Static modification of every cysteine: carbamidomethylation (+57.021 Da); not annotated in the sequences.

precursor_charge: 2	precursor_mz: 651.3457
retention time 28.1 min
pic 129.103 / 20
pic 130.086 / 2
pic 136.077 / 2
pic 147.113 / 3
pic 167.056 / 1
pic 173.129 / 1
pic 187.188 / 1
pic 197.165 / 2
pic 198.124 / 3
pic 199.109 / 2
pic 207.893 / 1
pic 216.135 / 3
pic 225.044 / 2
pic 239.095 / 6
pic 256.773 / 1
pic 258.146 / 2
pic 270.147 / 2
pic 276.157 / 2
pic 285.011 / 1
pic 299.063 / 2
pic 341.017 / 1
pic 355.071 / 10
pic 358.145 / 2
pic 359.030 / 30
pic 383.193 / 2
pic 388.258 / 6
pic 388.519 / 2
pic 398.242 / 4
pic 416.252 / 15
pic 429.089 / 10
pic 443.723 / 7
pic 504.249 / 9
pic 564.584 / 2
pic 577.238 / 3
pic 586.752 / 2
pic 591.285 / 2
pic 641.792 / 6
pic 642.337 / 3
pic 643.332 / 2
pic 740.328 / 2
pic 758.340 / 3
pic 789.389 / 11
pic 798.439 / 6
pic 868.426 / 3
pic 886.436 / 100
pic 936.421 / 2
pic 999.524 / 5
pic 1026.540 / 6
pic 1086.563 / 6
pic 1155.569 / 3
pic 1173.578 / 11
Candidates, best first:
* KSSLPPTSPMEK (prob. 99%)
Modifications: none
Elemental formula: C56H96N14O19S
Theoretical neutral mass: 1300.6697 Da
Precursor error: +5.5 ppm
From protein: NHS-like protein 2 (NHSL2, Q5HYW2)
Position in protein: 752-763
Precursor neutral mass: 1300.677 Da
Residues the ladder does not order: P6-T7, P9-M10
Identified fragments: 129.103: y1-H2O, 130.086: y1-NH3, 147.113: y1, 198.124: b2-H2O, 199.109: b2-NH3, 216.135: b2, 258.146: y2-H2O, 276.157: y2, 358.145: int. PME, 383.193: int. PPTS, 388.258: a4, 398.242: b4-H2O, 416.252: b4, 443.723: y8²⁺, 504.249: y4, 591.285: y5, 642.337: prec-H2O²⁺, 789.389: y7, 798.439: b8, 868.426: y8-H2O, 886.436: y8, 999.524: y9, 1026.540: b10, 1086.563: y10, 1155.569: b11, 1173.578: y11

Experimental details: The sample comes from Homo sapiens. Digestion of the proteins employed trypsin. The experiment used HCD for fragmentation.